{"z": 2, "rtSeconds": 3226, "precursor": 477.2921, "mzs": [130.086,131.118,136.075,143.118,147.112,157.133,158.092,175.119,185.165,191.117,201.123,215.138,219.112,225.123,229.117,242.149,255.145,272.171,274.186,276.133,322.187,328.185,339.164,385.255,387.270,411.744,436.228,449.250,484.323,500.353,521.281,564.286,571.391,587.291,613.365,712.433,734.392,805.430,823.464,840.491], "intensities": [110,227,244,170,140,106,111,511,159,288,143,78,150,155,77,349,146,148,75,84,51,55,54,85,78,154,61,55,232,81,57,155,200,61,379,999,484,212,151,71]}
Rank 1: LQVEVLPR (prob. 99%)
Elemental formula: C43H76N12O12; Theoretical neutral mass: 952.5706 Da; Error: -1.0 ppm; Cleavages seen: 7 of 7; Observed mass: 952.570 Da; Residues the ladder does not order: none
Annotated peaks: 158.092 [y1-NH3], 175.119 [y1], 201.123 [VE-CO internal], 225.123 [b2-NH3], 229.117 [VE internal], 242.149 [b2], 255.145 [y2-NH3], 272.171 [y2], 328.185 [VEV internal], 385.255 [y3], 411.744 [y7-H2O²⁺], 484.323 [y4], 613.365 [y5], 712.433 [y6], 823.464 [y7-NH3], 840.491 [y7]

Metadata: Peptides were produced with trypsin as the protease. Mass spectrometer: Q Exactive.